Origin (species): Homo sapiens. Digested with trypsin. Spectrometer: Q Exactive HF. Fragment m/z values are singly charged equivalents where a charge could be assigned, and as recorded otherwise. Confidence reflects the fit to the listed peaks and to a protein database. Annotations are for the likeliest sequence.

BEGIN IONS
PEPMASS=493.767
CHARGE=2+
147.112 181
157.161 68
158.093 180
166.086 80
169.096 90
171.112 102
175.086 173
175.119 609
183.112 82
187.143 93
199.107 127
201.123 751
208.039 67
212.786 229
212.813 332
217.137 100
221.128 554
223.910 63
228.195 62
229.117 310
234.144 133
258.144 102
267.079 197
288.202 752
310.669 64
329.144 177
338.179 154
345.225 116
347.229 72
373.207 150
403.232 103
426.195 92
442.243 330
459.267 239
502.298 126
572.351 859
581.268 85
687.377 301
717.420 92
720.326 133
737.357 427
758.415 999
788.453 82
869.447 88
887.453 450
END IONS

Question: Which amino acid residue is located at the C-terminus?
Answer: R, that is, arginine.

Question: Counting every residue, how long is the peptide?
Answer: The peptide is 9 residues long.

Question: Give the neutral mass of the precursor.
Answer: Subtract 1.00728 from the m/z and multiply the result by 2: 985.519 Da.

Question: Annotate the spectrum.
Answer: 758.415 y7, 572.351 y5, 288.202 y2, 201.123 a2, 175.119 y1, 887.453 y8, 442.243 y4-17, 229.117 b2, 687.377 y6, 459.267 y4, 158.093 y1-17, 345.225 y3, 171.112 internal GL, 869.447 y8-18

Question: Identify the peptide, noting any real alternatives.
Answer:
* VEADINGLR (prob. 0.95)

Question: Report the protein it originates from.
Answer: Keratin, type I cuticular Ha2 (KRT32, Q14532), residues 195 to 203; the same sequence is also encoded elsewhere (other genes: 11).

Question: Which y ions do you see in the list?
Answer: y1, y2, y3, y4, y5, y6, y7 and y8.